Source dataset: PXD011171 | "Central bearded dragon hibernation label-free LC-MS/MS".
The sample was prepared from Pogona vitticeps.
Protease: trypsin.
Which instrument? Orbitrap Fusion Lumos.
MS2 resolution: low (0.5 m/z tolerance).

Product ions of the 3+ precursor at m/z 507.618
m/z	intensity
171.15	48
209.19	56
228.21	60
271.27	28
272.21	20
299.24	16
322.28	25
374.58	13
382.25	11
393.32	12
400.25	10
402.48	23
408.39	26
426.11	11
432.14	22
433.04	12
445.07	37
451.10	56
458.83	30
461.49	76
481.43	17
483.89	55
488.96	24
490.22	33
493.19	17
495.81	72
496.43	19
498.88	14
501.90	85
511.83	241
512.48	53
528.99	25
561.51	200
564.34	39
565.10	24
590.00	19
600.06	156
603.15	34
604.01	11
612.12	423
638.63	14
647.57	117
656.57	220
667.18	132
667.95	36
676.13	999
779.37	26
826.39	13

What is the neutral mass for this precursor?
Evaluating 3 × (m/z − 1.00728) gives 1519.832 Da.

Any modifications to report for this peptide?
None.

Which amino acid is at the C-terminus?
Arginine, symbol R.

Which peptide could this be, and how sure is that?
GLGATVTGGHKGRGPR 0.99

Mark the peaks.
171.15 is b2; 228.21 is b3; 461.49 is y9^2; 490.22 is b11^2; 501.90 is prec-18^3; 511.83 is y10^2; 561.51 is y11^2; 600.06 is b7; 612.12 is y12^2; 647.57 is y13^2; 667.18 is y14-18^2; 676.13 is y14^2

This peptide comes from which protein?
Myelin proteolipid protein isoform X1 (PLP1, A0ABM5EVG8), residues 148 to 163.

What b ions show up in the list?
b2, b3, b7 and b11.